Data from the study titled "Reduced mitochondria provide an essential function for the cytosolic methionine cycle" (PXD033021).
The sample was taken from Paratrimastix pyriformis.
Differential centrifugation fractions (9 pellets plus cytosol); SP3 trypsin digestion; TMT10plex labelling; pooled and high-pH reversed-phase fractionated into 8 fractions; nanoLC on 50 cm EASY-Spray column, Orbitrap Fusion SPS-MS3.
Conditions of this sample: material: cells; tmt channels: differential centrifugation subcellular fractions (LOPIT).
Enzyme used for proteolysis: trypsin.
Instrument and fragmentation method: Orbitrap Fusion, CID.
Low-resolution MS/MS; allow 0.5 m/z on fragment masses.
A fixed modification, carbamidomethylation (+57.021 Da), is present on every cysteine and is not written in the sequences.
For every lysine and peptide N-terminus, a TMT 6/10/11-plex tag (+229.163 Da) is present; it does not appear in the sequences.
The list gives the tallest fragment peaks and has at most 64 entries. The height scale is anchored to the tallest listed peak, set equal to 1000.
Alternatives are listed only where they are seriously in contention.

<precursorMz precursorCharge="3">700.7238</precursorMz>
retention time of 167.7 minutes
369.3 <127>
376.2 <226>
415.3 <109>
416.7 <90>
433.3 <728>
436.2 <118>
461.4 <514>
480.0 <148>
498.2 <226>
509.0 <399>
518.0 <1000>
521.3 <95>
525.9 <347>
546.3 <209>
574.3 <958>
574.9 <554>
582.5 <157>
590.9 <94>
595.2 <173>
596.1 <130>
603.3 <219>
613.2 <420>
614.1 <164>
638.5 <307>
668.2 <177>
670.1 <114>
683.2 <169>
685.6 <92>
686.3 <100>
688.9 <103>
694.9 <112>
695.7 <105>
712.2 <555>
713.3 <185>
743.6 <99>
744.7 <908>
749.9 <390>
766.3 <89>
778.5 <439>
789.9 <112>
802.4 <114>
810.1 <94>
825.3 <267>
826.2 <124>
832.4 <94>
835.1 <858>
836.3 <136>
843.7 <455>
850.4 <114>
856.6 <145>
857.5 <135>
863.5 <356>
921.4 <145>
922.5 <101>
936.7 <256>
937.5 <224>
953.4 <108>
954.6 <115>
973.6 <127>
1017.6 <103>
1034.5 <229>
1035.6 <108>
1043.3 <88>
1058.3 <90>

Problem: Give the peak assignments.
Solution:
498.2: y(4)+
613.2: y(5)+
712.2: y(6)+
825.3: y(7)+
953.4: y(8)+
921.4: b(7)+
1034.5: b(8)+
518.0: b(8)++
574.3: b(9)++
638.5: b(10)++
744.7: b(12)++
832.4: b(6)-H2O+
850.4: b(6)+ or y(15)++
614.1: y(5)+ 13C
713.3: y(6)+ 13C
826.2: y(7)+ 13C
922.5: b(7)+ 13C
1035.6: b(8)+ 13C

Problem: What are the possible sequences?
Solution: TATFSIALLQLVDENVH, very strong

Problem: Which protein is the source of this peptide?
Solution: RNA helicase (PAPYR_2619, A0ABQ8UPS0), residues 85 to 101.

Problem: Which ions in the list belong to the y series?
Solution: y4, y5, y6, y7 and y8.

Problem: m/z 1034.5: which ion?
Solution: m/z 1034.5 is labelled b(8)+, which refers to the first 8 residues (TATFSIAL), charge 1+.

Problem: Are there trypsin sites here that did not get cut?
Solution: None.